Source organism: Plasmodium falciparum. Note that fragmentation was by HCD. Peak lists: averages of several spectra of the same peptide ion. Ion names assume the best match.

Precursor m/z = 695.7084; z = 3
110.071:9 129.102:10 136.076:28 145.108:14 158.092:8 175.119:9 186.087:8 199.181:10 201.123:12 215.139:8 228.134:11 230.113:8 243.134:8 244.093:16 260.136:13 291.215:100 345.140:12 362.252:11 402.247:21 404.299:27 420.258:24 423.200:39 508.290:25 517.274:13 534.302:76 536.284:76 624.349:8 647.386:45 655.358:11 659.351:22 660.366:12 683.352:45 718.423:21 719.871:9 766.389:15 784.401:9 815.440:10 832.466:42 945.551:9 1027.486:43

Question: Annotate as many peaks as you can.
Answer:
136.08,immonium Y
145.11,cleaved tag
158.09,int NA-CO
186.09,int NA
228.13,int IN
230.11,int TQ
244.09,int QD
260.14,b1
291.22,y1
345.14,int TQD
402.25,y2-H2O
420.26,y2
423.20,b2
508.29,a3
517.27,y3-NH3
534.30,y3
536.28,b3
647.39,y4
655.36,a4
683.35,b4
718.42,y5
766.39,b5-H2O
784.40,b5
815.44,y6-NH3
832.47,y6
945.55,y7
1027.49,b7

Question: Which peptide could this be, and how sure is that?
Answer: (+144.10)-DYIFTQDLINAINEK(+144.10)
How sure: near certain, 99%
Runners-up: none found